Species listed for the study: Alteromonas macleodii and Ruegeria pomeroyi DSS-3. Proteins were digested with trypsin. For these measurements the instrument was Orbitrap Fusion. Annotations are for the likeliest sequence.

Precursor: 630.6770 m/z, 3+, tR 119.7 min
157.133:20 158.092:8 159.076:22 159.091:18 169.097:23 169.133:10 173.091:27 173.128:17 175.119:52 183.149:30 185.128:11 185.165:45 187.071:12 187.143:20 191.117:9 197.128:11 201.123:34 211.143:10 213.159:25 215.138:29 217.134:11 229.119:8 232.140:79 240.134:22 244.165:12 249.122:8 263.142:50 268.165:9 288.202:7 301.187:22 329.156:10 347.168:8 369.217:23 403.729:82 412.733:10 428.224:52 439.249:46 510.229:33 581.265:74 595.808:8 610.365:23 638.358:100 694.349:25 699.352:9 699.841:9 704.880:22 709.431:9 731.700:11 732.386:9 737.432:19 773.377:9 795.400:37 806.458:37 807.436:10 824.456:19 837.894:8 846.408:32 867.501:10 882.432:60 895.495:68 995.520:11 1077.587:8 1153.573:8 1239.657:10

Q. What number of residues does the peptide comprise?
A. It contains 18 residues.

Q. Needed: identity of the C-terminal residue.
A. Arginine, R.

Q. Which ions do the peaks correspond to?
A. 157.13 (internal AL-CO), 158.09 (y1-NH3+), 159.08 (internal SA), 169.13 (internal VP-CO), 173.13 (internal LS-CO), 175.12 (y1+), 183.15 (internal PI-CO), 185.13 (internal AL), 185.17 (internal IV-CO), 187.14 (internal TL-CO), 197.13 (internal VP), 201.12 (internal LS), 211.14 (internal PI), 213.16 (internal IV), 215.14 (internal TL), 232.14 (y2+), 263.14 (b5++), 329.16 (b3+), 347.17 (y3+), 369.22 (b7++), 403.73 (b8-H2O++), 412.73 (b8++), 428.22 (b4+), 439.25 (b9-H2O++), 510.23 (y4+), 581.27 (y5+), 610.37 (a6+), 638.36 (b6+), 694.35 (y6+), 709.43 (a7+), 737.43 (b7+), 795.40 (y7+), 806.46 (b8-H2O+), 807.44 (b8-NH3+), 824.46 (b8+), 867.50 (a9+), 882.43 (y8+), 895.50 (b9+), 995.52 (y9+), 1153.57 (y11+)

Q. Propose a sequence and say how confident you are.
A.
* RGDVPIVSALSTLAYDGR (0.90)

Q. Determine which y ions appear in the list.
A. y1, y2, y3, y4, y5, y6, y7, y8, y9 and y11.

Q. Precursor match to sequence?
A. The m/z calculates to 630.6742, so the error is +4.5 ppm.